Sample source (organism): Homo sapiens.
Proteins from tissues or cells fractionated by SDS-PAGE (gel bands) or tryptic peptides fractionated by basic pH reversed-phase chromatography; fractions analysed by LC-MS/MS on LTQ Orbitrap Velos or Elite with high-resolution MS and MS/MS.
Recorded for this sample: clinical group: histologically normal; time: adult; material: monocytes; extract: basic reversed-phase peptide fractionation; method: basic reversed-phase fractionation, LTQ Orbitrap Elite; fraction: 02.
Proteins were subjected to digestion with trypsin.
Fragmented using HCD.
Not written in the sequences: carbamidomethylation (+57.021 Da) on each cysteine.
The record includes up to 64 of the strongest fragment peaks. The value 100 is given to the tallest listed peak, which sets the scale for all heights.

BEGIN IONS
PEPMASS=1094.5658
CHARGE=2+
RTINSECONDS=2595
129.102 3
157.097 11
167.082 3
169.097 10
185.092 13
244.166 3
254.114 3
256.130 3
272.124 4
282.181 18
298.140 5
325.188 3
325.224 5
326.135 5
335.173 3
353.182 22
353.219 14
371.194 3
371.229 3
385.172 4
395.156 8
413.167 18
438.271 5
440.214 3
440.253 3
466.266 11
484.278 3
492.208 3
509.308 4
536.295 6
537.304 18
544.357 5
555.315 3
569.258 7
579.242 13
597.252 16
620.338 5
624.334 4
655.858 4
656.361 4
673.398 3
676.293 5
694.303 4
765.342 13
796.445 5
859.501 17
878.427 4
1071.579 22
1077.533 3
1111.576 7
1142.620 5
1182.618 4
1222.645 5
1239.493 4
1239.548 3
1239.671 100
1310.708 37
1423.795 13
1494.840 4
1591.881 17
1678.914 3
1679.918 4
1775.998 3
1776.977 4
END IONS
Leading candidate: (-17.03)-QDVSPSPALAPAPDSVEQLRK
Match confidence: 99%
Alternative assignments: n/a
Precursor mass error: -0.1 ppm; Backbone bonds with an ion: 13 of 20; Protein's organism: Homo sapiens; Order not fixed by the main ion series: Q1-V3, P13-D14, S15-V16, Q18-K21
Peak identities: 1239.671 is y11, 1310.708 is y12, 353.182 is internal PSPA, 1071.579 is y9, 537.304 is internal PSPALA, 413.167 is b4, 282.181 is internal PAL, 859.501 is y7, 1591.881 is y15, 597.252 is b6, 353.219 is internal PALA, 1423.795 is y13, 579.242 is b6-H2O, 765.342 is b8, 185.092 is internal SP, 157.097 is internal SP-CO, 466.266 is internal PSPAL, 169.097 is internal PA, 395.156 is b4-H2O, 569.258 is a6, 620.338 is y11²⁺, 796.445 is y15²⁺, 1142.620 is y10, 298.140 is a3, 544.357 is y4, 676.293 is b7-H2O, 326.135 is b3, 1222.645 is y11-NH3, 272.124 is internal SPS, 1679.918 is y16 isotope, 385.172 is a4, 878.427 is b9, 656.361 is y12²⁺ isotope, 1494.840 is y14, 655.858 is y12²⁺, 694.303 is b7, 673.398 is y5, 129.102 is y1-H2O, 492.208 is b5-H2O, 1678.914 is y16, 371.194 is internal EQL, 167.082 is internal SP-H2O, 256.130 is internal SPA, 254.114 is internal SPS-H2O